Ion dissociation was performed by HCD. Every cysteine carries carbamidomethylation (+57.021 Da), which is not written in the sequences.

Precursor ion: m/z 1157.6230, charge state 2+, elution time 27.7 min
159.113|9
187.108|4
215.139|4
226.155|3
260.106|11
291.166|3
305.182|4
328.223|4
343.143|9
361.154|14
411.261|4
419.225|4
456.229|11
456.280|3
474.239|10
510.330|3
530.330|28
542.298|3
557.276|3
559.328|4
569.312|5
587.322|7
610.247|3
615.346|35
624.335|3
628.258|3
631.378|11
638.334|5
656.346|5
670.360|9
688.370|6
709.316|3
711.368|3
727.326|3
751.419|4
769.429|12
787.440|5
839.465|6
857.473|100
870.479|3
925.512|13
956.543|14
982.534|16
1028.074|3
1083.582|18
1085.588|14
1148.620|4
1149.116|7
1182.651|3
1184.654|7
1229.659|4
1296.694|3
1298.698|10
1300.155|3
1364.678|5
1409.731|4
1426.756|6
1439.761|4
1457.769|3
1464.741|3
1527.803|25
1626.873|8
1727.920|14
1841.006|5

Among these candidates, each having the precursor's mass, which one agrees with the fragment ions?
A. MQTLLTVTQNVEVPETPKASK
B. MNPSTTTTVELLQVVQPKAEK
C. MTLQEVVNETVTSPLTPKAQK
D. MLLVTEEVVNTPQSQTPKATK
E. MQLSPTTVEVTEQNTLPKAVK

Pick A, MQTLLTVTQNVEVPETPKASK.

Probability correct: 99%
Peak identities: {"305.18": "y3", "530.33": "y5", "631.38": "y6", "857.47": "y8", "956.54": "y9", "1085.59": "y10", "1184.65": "y11", "1298.70": "y12", "1426.76": "y13", "1527.80": "y14", "1626.87": "y15", "1727.92": "y16", "1841.01": "y17", "1028.07": "y19^2", "260.11": "b2", "361.15": "b3", "474.24": "b4", "587.32": "b5", "688.37": "b6", "787.44": "b7", "1229.66": "b11", "1457.77": "b13", "839.47": "y8-H2O", "1409.73": "y13-NH3", "1083.58": "y20-NH3^2", "343.14": "b3-H2O", "456.23": "b4-H2O", "569.31": "b5-H2O", "670.36": "b6-H2O", "769.43": "b7-H2O", "870.48": "b8-H2O", "1439.76": "b13-H2O", "559.33": "a5", "1148.62": "precursor-H2O^2", "1149.12": "precursor-NH3^2", "215.14": "internal TL", "226.16": "internal PK", "328.22": "internal TLL", "456.28": "internal QTLL", "624.34": "internal PETPKA"}
Apparently also in the isolation window: SVGDGETVEFDVVEGEKGAEAANVTGPGGVPVQGSK, charge 3, m/z 1158.23; its peaks: b2 187.11, y3 291.17, y4 419.23, y6 615.35, y10 925.51, y11 982.53, y13 1182.65, y14 1296.69